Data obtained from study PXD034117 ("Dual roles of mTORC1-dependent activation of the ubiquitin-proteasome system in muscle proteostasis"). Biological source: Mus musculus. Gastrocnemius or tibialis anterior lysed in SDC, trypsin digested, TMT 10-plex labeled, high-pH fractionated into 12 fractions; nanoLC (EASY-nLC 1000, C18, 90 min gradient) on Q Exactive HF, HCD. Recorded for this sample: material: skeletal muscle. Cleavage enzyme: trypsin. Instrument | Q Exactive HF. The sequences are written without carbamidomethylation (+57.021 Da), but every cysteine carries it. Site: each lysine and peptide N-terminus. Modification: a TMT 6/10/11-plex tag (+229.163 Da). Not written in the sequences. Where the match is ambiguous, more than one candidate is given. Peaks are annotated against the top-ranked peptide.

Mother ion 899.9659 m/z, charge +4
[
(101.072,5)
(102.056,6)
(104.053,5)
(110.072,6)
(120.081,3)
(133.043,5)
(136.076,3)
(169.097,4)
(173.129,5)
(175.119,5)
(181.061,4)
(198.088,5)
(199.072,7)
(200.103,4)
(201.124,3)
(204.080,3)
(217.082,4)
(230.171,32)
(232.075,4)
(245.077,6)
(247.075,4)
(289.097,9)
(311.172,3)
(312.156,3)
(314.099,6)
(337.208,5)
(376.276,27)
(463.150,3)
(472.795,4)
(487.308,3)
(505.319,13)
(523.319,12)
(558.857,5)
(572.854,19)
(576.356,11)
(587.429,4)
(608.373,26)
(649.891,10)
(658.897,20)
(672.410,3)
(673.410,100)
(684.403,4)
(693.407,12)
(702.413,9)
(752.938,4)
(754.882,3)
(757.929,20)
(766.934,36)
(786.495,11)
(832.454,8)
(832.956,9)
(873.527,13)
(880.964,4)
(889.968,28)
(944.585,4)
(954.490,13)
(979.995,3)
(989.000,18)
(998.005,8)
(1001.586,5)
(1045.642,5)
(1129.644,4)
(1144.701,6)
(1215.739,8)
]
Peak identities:
376.276	y1+
505.319	y2+
576.356	y3+
673.410	y4+
337.208	y4++
786.495	y5+
873.527	y6+
1001.586	y7+
1129.644	y9+
587.429	b1+
944.585	b4+
472.795	b4++
523.319	b5++
1144.701	b6+
572.854	b6++
1215.739	b7+
608.373	b7++
658.897	b8++
702.413	b9++
766.934	b10++
832.454	b11++
889.968	b12++
954.490	b13++
998.005	b14++
487.308	y2-H2O+
649.891	b8-H2O++
693.407	b9-H2O++
757.929	b10-H2O++
880.964	b12-H2O++
989.000	b14-H2O++
169.097	int PA
173.129	int TV-CO
199.072	int SE-H2O
200.103	int AQ
201.124	int TV
204.080	int CA-CO
217.082	int SE
232.075	int CA
245.077	int DE
247.075	int MD
289.097	int CAG
463.150	int SEMD
101.072	imm Q
102.056	imm E
104.053	imm M
133.043	imm C(cam)
230.171	cleaved tag
832.956	b11++ 13C
Call: KVEETVATSEMDESLECAGAQSLPAEK
Probability correct: 99%
Modified residues: only the fixed ones
Calculated monoisotopic mass: 3595.8206 Da
Explained intensity: 90%
Cleavages seen: 20 of 26
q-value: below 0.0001
Species: Mus musculus